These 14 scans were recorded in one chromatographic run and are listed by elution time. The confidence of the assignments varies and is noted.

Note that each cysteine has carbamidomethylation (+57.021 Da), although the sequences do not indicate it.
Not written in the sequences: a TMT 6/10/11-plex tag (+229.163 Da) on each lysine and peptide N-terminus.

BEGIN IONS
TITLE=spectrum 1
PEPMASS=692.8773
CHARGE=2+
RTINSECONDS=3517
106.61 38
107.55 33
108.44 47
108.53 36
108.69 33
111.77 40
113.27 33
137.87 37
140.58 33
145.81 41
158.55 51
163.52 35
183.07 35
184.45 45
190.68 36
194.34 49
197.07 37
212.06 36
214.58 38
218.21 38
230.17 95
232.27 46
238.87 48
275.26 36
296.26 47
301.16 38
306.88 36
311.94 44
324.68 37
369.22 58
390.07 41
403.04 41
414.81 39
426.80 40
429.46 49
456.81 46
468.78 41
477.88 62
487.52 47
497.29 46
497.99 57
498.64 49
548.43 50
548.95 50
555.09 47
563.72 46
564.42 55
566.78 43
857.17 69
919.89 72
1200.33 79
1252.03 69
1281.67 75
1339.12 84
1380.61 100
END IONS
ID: no reliable match

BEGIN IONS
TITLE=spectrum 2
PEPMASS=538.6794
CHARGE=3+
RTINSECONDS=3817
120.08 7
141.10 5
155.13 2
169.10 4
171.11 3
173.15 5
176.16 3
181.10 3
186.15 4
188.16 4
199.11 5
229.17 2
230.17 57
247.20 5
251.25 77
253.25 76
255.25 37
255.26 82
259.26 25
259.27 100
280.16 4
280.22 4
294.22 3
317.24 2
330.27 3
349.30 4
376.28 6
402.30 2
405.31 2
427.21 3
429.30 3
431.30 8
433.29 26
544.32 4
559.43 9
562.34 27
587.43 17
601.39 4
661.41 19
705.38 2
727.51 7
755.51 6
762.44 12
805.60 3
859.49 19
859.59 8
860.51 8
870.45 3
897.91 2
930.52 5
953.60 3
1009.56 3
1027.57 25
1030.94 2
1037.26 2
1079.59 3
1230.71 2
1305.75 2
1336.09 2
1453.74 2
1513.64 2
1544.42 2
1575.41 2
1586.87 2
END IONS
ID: KPAPTVEGK
Chance of being right: 90%
Not ruled out: n/a
Fragment assignments: 230.17 is intact tag | 294.22 is b1(2+) | 376.28 is y1 | 433.29 is y2 | 544.32 is y3-H2O | 559.43 is a1 | 562.34 is y3 | 587.43 is b1 | 661.41 is y4 | 755.51 is b3

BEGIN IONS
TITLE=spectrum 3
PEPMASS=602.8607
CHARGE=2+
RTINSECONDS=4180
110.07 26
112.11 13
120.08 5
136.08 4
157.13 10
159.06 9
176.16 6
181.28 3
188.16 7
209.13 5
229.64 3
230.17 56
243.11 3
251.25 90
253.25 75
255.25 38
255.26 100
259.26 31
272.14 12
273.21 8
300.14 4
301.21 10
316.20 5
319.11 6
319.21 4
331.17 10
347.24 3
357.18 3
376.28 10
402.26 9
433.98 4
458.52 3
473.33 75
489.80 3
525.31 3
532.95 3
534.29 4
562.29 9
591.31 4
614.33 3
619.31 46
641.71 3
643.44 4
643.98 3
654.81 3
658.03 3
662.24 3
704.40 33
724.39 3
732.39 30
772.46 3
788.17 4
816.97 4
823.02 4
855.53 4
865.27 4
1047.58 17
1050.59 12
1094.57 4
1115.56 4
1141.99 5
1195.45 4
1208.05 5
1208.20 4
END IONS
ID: ATCGIPK
Chance of being right: 75%
Not ruled out: n/a
Fragment assignments: 230.17 is intact tag | 273.21 is a1 | 301.21 is b1 | 319.11 is int(TCG) | 376.28 is y1 | 402.26 is b2 | 473.33 is y2 | 534.29 is a3 | 562.29 is b3 | 591.31 is a4 | 619.31 is b4 | 643.44 is y4 | 704.40 is a5 | 732.39 is b5

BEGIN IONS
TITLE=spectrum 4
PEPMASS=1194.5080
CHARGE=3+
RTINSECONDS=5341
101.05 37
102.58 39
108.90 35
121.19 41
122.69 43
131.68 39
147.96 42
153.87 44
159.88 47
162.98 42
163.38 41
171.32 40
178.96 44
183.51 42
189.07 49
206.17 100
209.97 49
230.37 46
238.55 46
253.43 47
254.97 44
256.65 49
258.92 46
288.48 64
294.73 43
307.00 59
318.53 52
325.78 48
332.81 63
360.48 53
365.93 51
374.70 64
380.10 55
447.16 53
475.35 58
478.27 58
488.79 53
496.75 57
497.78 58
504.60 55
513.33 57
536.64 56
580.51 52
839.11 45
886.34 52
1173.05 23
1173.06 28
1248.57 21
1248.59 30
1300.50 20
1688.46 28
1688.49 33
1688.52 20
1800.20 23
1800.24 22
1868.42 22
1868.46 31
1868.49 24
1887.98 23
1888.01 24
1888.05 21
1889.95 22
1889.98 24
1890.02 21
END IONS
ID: unassigned

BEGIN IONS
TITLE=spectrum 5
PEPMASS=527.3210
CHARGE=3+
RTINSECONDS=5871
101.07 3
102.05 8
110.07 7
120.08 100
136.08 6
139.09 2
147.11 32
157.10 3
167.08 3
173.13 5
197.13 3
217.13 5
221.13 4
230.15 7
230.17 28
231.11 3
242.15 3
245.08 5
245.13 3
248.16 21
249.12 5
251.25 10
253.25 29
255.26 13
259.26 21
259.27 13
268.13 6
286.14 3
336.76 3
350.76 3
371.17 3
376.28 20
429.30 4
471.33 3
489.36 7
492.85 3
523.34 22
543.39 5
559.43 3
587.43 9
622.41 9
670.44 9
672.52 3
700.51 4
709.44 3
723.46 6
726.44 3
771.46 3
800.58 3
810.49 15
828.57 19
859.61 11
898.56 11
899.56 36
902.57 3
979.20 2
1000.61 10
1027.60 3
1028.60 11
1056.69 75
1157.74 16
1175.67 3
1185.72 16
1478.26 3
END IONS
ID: none found

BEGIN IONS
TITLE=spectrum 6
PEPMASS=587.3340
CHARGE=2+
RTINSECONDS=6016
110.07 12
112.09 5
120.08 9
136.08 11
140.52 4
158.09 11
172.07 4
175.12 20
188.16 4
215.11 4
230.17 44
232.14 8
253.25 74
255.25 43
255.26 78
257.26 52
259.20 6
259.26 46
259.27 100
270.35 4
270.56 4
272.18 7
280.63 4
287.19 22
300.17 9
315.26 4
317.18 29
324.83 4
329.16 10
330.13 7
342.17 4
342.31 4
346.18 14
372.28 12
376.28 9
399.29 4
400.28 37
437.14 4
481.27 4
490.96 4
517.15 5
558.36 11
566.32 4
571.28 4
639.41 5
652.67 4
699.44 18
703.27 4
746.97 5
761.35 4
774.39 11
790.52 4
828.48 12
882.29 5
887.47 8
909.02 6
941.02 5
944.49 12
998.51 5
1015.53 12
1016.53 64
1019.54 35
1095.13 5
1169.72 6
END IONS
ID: GIWLENGR
Chance of being right: 80%
Not ruled out: n/a
Fragment assignments: 112.09 is imm. R-NH3 | 158.09 is y1-NH3 | 175.12 is y1 | 215.11 is y2-NH3 | 230.17 is intact tag | 232.14 is y2 | 259.20 is a1 | 287.19 is b1 | 329.16 is y3-NH3 | 346.18 is y3 | 372.28 is a2 | 400.28 is b2 | 558.36 is a3 | 571.28 is y5-NH3 | 699.44 is b4 | 774.39 is y6 | 828.48 is b5 | 887.47 is y7

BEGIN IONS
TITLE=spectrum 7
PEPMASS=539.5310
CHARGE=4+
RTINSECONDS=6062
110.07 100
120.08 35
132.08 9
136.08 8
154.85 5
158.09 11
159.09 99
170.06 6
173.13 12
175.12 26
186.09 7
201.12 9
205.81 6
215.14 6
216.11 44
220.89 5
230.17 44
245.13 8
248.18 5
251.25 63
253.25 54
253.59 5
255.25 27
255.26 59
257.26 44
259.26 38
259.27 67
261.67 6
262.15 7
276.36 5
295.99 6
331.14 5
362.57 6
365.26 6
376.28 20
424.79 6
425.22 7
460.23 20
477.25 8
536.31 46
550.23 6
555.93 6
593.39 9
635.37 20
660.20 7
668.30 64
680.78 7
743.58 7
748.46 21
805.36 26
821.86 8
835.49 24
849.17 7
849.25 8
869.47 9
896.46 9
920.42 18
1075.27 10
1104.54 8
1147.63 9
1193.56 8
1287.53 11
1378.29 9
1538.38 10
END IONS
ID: DDKFSIWHENYSR
Chance of being right: 95%
Not ruled out: n/a
Fragment assignments: 110.07 is imm. H | 120.08 is imm. F | 136.08 is imm. Y | 158.09 is y1-NH3 | 159.09 is imm. W | 175.12 is y1 | 230.17 is intact tag | 245.13 is y2-NH3 | 262.15 is y2 | 425.22 is y3 | 460.23 is b2 | 668.30 is y5 | 805.36 is y6 | 1104.54 is y8 | 1147.63 is b6-NH3

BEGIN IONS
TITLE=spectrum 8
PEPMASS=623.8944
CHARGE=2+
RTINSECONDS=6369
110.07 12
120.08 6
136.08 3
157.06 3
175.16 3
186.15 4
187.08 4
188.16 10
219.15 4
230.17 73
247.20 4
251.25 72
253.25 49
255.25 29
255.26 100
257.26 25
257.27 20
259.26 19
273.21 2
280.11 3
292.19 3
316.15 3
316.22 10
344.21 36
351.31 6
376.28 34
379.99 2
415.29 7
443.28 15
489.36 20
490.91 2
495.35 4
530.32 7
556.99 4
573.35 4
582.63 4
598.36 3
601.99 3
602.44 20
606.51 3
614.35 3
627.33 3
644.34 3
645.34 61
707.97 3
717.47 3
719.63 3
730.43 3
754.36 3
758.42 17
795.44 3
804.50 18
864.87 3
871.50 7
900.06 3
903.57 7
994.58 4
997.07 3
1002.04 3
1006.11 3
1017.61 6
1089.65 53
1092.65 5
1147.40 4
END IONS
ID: NVSDILK
Chance of being right: 90%
Not ruled out: n/a
Fragment assignments: 230.17 is intact tag | 316.15 is int(SDI) | 316.22 is a1 | 344.21 is b1 | 376.28 is y1 | 415.29 is a2 | 443.28 is b2 | 489.36 is y2 | 530.32 is b3 | 602.44 is y3 | 627.33 is b4-H2O | 645.34 is b4 | 717.47 is y4 | 730.43 is a5 | 758.42 is b5 | 804.50 is y5 | 871.50 is b6 | 903.57 is y6

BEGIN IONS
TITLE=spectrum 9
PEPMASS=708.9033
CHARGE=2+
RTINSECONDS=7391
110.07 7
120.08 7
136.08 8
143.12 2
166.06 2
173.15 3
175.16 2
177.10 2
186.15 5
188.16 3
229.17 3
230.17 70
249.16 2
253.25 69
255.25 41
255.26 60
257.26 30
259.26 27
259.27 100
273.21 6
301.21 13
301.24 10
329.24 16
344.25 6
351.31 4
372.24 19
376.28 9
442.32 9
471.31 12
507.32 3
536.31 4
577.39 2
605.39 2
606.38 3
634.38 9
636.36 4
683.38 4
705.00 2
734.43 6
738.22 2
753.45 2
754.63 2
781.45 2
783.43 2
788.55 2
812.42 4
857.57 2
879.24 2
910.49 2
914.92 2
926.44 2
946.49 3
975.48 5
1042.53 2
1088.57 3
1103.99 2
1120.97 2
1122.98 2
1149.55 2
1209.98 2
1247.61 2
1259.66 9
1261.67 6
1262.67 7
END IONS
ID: AAVYFEMK
Chance of being right: 90%
Not ruled out: n/a
Fragment assignments: 120.08 is imm. F | 136.08 is imm. Y | 230.17 is intact tag | 273.21 is a1 | 301.21 is b1 | 344.25 is a2 | 372.24 is b2 | 376.28 is y1 | 471.31 is b3 | 507.32 is y2 | 606.38 is a4 | 634.38 is b4 | 636.36 is y3 | 753.45 is a5 | 781.45 is b5 | 783.43 is y4 | 910.49 is b6 | 946.49 is y5

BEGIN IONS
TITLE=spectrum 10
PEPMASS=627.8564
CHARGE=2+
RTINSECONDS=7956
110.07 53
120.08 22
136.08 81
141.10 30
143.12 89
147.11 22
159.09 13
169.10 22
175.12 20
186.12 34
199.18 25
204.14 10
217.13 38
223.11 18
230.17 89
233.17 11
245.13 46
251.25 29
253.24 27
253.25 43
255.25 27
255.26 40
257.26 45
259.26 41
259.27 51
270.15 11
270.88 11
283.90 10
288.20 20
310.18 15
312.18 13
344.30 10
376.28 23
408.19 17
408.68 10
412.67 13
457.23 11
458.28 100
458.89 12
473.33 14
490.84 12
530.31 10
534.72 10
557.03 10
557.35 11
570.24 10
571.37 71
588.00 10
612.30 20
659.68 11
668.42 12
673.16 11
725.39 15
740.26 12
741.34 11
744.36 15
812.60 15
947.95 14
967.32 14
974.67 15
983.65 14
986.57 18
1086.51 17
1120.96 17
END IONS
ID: unknown

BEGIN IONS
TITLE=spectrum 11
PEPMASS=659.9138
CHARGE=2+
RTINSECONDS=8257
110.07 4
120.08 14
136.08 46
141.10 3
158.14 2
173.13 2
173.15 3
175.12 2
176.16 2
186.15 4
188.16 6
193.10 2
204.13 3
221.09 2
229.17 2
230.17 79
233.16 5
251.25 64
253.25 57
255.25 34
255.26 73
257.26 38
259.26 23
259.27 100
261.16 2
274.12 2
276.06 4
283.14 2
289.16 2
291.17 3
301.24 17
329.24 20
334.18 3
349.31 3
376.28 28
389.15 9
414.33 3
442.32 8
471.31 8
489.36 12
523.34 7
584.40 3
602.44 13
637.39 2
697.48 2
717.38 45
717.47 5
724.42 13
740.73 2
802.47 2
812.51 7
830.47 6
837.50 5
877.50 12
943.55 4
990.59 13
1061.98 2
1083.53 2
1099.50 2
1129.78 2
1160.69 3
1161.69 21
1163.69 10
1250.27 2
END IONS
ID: VLCDILK
Chance of being right: 85%
Not ruled out: n/a
Fragment assignments: 230.17 is intact tag | 301.24 is a1 | 329.24 is b1 | 376.28 is y1 | 389.15 is int(LCD) | 414.33 is a2 | 442.32 is b2 | 489.36 is y2 | 602.44 is y3 | 717.38 is b4 | 717.47 is y4 | 802.47 is a5 | 830.47 is b5 | 877.50 is y5 | 943.55 is b6 | 990.59 is y6

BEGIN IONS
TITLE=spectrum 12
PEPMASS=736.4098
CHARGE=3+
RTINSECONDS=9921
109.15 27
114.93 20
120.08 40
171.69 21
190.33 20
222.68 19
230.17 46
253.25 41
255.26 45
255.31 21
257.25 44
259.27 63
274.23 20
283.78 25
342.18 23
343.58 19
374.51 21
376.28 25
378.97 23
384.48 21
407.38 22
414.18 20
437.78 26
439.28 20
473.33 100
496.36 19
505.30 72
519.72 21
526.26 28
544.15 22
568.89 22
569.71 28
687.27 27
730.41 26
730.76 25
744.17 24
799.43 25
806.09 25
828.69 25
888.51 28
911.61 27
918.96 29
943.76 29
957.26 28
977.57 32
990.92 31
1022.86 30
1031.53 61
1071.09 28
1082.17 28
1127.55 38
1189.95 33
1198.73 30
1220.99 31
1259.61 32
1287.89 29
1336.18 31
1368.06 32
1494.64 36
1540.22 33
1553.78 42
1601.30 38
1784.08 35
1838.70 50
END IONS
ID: FQPQSVDFLDITNPK
Chance of being right: 65%
Not ruled out: n/a
Fragment assignments: 120.08 is imm. F | 230.17 is intact tag | 376.28 is y1 | 473.33 is y2 | 505.30 is b2 | 730.41 is b4 | 799.43 is b5-H2O | 1031.53 is b7

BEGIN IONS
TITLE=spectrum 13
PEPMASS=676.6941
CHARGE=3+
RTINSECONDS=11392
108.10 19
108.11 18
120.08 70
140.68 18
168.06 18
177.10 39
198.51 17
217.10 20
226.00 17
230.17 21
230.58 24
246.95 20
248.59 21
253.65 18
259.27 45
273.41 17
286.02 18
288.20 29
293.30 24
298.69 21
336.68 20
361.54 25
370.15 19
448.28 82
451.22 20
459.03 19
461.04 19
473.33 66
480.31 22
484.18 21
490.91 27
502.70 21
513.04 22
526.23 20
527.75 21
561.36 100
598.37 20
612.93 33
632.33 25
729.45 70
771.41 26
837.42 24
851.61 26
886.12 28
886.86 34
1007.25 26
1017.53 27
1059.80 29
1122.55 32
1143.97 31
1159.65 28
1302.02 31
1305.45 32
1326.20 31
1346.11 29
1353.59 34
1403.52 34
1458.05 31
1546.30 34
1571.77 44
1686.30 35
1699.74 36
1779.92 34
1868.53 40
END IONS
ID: AFIPAIDSFGFETDLR
Chance of being right: 40%
Not ruled out: n/a
Fragment assignments: 120.08 is imm. F | 230.17 is intact tag | 288.20 is y2 | 448.28 is b2 | 527.75 is y9-NH3(2+) | 561.36 is b3 | 729.45 is b5 | 837.42 is y7

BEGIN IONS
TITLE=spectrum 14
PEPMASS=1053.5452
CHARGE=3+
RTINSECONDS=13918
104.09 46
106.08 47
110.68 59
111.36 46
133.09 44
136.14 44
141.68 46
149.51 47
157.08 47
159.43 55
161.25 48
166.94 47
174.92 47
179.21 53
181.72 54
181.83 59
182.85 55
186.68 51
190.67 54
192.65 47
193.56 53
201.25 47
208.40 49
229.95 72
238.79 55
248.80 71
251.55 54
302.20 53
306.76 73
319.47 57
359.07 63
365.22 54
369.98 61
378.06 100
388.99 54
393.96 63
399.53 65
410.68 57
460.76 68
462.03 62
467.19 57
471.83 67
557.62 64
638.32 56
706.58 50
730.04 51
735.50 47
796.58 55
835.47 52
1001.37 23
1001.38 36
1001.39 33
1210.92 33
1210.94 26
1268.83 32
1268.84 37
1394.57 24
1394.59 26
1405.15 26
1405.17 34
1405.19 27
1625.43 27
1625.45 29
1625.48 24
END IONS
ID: ALDSLTAM(ox)TKYHICVDNIFSTRQ
Chance of being right: 50%
Not ruled out: M(ox)YNADSEYSRDSGNKFIDTLK isolated at M+1 (prob. 15%)
The evidence is split between these peptides.
Fragment assignments for the leading candidate: 638.32 is y5 | 835.47 is b11(2+)

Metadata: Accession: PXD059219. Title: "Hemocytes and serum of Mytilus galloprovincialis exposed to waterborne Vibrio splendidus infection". This one is from Mytilus galloprovincialis. Hemolymph pools centrifuged into hemocytes and serum; urea/thiourea/CHAPS lysis, acetone precipitation, TCEP/IAA, trypsin digestion; TMT-10plex labelling (5 control, 5 infected), high-pH reversed-phase fractionation into 8 fractions; nanoLC-MS/MS on LTQ-Orbitrap Elite. Conditions of this sample: run type: fraction series; material: hemocytes; tmt mix: 5 control and 5 Vibrio splendidus infected pools; fraction: high pH fraction 6. Enzyme: trypsin. Spectra from LTQ Orbitrap Elite.